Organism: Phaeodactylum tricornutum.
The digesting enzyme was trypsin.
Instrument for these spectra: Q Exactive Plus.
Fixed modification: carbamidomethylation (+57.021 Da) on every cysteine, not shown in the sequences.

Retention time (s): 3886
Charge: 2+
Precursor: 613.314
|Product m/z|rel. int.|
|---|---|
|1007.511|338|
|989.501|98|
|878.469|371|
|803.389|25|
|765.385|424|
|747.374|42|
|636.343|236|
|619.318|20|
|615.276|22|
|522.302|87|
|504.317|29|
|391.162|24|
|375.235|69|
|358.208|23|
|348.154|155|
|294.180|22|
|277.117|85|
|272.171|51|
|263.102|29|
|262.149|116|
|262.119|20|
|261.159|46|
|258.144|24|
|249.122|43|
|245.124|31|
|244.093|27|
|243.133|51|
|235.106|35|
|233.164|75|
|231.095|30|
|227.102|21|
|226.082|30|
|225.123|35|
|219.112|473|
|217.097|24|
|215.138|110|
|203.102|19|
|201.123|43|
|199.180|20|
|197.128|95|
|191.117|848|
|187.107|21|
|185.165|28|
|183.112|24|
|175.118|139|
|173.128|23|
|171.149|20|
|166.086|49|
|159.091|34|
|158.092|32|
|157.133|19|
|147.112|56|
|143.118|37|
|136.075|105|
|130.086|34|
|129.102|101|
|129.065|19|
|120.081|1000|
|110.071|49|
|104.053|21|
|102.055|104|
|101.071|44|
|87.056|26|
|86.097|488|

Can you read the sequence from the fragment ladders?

Taking the precursor at m/z 613.314 with its charge of 2+, we get a neutral mass of 1224.613 Da.

With water plus a proton (19.018) as the starting point, the y ladder from the C-terminus reads:
y1 175.118: +156.100 = R
y2 262.149: +87.031 = S
y3 375.235: +113.086 = L/I
y4 522.302: +147.067 = F
y5 636.343: +114.041 = N
y6 765.385: +129.042 = E
y7 878.469: +113.084 = L/I
y8 1007.511: +129.042 = E
Between the last y ion and the whole peptide (MH+): 218.11 = possibly A + F (order not shown)

Reading from the N-terminal end, the b series starts at a proton (1.007):
b2 219.112: +218.105 = possibly A + F (order not shown)
b3 348.154: +129.042 = E

Combined: {218.105}ELENFLSR. These steps give only the mass of each gap. I and L are not distinguished.

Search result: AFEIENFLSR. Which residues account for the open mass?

Gap 218.105 -> AF (218.106)
Its calculated mass is 1224.614 Da, and the precursor gives 1224.613.

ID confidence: very high
Assigned peaks: y1 at 175.118, y2 at 262.149, y3 at 375.235, y4 at 522.302, y5 at 636.343, y6 at 765.385, y7 at 878.469, y8 at 1007.511, b2 at 219.112, b3 at 348.154, y1-NH3 at 158.092, y2-NH3 at 245.124, y3-NH3 at 358.208, y5-NH3 at 619.318, y6-H2O at 747.374, y8-H2O at 989.501, a2 at 191.117, int. LS-CO at 173.128, int. LS-H2O at 183.112, int. LS at 201.123, int. EI-CO at 215.138, int. EI-H2O at 225.123, int. EN-H2O at 226.082, int. FL-CO at 233.164, int. EI at 243.133, int. EN at 244.093, int. FE-CO at 249.122, int. FL at 261.159, int. NF at 262.119, int. FE at 277.117, int. ENF at 391.162, immonium L/I at 86.097, immonium N at 87.056, immonium E at 102.055, immonium F at 120.081